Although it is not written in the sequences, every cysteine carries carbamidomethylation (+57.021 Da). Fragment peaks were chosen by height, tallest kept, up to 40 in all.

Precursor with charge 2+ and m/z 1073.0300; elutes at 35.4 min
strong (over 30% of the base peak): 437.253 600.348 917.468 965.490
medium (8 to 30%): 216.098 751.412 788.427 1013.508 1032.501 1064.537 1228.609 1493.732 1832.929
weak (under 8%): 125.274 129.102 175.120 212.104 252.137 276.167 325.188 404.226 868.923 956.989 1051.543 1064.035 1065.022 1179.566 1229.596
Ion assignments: 175.12: y1 +R | 276.17: y2 +T | 404.23: y3 +Q | 600.35: y5 +PV | 788.43: y7 +ST | 917.47: y8 +E | 1032.50: y9 +D | 1179.57: y10 +F | 1493.73: y14 | 1832.93: y18 | 965.49: y19^2 +P | 216.10: b2 +TN | 1228.61: b13 | 1013.51: y20-H2O^2 | 1064.04: p-H2O^2 | 212.10: NP internal | 252.14: PPG internal | 325.19: PVQ internal | 437.25: PPGGK internal
Peptide call: TNPPGGKGSGIFDESTPVQTR [99%]
Mods: none
Chemical formula: C91H145N27O33
Theoretical neutral mass: 2144.0498 Da
Share of listed intensity explained: 88%
Species: Homo sapiens
Observed mass: 2144.045 Da
Order not fixed by the main ion series: T1-N2, P4-K7, G8-I11, S15-T16, P17-V18

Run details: Sampled organism(s): Homo sapiens. Digestion was done with trypsin. Frag. method: HCD.